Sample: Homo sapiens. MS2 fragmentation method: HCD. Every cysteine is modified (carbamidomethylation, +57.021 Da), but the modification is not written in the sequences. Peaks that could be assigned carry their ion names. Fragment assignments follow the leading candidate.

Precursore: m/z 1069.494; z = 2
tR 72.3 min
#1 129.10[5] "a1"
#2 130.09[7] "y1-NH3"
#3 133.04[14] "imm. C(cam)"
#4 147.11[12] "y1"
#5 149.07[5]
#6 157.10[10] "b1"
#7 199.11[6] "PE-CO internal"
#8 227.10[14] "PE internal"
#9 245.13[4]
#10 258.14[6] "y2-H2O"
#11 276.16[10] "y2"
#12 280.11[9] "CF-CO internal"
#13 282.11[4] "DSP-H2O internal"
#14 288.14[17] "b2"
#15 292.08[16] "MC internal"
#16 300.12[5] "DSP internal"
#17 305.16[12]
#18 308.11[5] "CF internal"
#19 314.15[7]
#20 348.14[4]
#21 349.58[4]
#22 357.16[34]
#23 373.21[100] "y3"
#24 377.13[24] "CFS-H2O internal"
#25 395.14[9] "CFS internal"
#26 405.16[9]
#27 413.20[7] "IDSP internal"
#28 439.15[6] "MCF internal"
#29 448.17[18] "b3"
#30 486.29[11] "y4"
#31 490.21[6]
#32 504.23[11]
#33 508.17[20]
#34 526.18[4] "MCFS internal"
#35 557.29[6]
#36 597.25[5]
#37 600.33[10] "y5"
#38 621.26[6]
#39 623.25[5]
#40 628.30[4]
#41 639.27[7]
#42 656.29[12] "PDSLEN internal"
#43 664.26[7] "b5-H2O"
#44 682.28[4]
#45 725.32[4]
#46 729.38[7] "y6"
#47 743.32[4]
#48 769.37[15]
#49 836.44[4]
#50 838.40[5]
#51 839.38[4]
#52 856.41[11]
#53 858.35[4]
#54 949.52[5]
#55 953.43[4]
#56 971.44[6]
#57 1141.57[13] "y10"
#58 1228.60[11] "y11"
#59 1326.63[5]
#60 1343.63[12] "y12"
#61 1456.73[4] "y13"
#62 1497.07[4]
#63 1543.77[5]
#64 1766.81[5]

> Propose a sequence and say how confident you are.
(carb)-LMCFSIDSPDSLENIPEK, probability 99%

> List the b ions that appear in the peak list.
b1, b2 and b3.